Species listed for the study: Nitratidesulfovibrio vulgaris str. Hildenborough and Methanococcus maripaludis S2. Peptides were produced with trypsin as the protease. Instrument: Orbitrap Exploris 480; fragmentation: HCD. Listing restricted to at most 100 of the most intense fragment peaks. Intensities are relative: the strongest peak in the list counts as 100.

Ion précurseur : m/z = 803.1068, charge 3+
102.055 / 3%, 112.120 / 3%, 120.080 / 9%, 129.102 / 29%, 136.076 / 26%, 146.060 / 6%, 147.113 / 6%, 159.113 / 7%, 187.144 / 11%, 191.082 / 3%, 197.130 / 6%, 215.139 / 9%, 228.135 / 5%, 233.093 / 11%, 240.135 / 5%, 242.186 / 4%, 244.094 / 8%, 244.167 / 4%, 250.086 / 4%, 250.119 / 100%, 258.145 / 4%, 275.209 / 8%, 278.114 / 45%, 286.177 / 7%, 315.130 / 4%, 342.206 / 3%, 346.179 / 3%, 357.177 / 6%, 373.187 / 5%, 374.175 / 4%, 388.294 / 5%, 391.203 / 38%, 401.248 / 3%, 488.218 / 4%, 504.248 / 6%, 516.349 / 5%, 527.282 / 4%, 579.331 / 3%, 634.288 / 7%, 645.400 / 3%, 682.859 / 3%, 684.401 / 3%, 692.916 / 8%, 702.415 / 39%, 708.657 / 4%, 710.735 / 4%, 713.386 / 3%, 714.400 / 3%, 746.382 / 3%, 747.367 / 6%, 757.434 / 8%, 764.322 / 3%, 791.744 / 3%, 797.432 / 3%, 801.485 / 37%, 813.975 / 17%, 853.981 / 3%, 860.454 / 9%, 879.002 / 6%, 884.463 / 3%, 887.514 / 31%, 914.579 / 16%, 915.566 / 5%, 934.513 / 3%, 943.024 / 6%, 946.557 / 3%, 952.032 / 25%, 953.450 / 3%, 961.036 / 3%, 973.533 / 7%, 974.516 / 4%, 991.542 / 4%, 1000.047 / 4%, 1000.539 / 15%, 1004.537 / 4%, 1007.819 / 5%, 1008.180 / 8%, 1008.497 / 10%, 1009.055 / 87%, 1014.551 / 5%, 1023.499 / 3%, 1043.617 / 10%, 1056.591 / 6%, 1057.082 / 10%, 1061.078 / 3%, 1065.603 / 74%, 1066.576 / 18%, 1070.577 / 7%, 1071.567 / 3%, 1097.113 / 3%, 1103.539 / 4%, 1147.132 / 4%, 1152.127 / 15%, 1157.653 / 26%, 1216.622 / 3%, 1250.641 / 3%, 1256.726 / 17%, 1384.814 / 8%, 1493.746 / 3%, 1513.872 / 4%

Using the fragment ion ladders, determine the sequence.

The precursor has m/z 803.1068 and charge 3+, which gives a neutral mass of 2406.299 Da.

Take water plus a proton (19.018) as the start and read the y series from the C-terminus:
y1 147.113: +128.095 = K
y2 275.209: +128.096 = K
y3 388.294: +113.085 = L/I
y4 516.349: +128.055 = Q
y5 645.400: +129.051 = E
y6 702.415: +57.015 = G
y7 801.485: +99.070 = V
y8 914.579: +113.094 = L/I
y9 1043.617: +129.038 = E
y10 1157.653: +114.036 = N
y11 1256.726: +99.073 = V
y12 1384.814: +128.088 = K
y13 1513.872: +129.058 = E
Final y -> MH+: 893.43 = an unread stretch

b-ion series, N-terminus onward, starting at 1.007 (a proton):
b2 278.114: +277.107 = tentatively N + Y, order unknown
b3 391.203: +113.089 = L/I
b5 634.288: +243.085 = tentatively D + Q, or E + N, or G + W, order unknown
b ion 1250.641: +616.353 = an unread stretch
b ion 1493.746: +243.105 = tentatively D + K, or D + Q, or E + N, or G + W, order unknown

Across the two ladders, b 634.288 to the complement of y 1513.872: 260.15 = tentatively F + L/I, order unknown

Reading, N- to C-terminus: (277.107 Da)L(243.085 Da)(260.15 Da)EKVNELVGEQLKK (unresolved stretches are given as masses). L = Leu or Ile.

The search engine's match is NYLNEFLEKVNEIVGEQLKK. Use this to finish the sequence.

NY accounts for the 277.107 gap (calc. 277.106).
NE accounts for the 243.085 gap (calc. 243.086).
FL accounts for the 260.15 gap (calc. 260.152).
Total: 2406.279 Da calculated, 2406.299 Da from the precursor.

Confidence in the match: 99%
Annotated peaks:
147.113: y1
275.209: y2
388.294: y3
516.349: y4
645.400: y5
702.415: y6
801.485: y7
401.248: y7²⁺
914.579: y8
1043.617: y9
1157.653: y10
579.331: y10²⁺
1256.726: y11
1384.814: y12
692.916: y12²⁺
1513.872: y13
757.434: y13²⁺
813.975: y14²⁺
887.514: y15²⁺
952.032: y16²⁺
1009.055: y17²⁺
1065.603: y18²⁺
710.735: y18³⁺
1147.132: y19²⁺
278.114: b2
391.203: b3
634.288: b5
1250.641: b10
682.859: b11²⁺
1493.746: b12
747.367: b12²⁺
129.102: y1-H2O
684.401: y6-H2O
879.002: y15-NH3²⁺
943.024: y16-H2O²⁺
1000.047: y17-H2O²⁺
1000.539: y17-NH3²⁺
1056.591: y18-H2O²⁺
1057.082: y18-NH3²⁺
373.187: b3-H2O
374.175: b3-NH3
488.218: b4-NH3
764.322: b6-NH3
250.119: a2
797.432: precursor-NH3³⁺
228.135: int LN
240.135: int EK-H2O
242.186: int LK
244.094: int NE
258.145: int EK
315.130: int GEQ
342.206: int EIV
357.177: int LNE
504.248: int LNEF
102.055: imm E
120.080: imm F
136.076: imm Y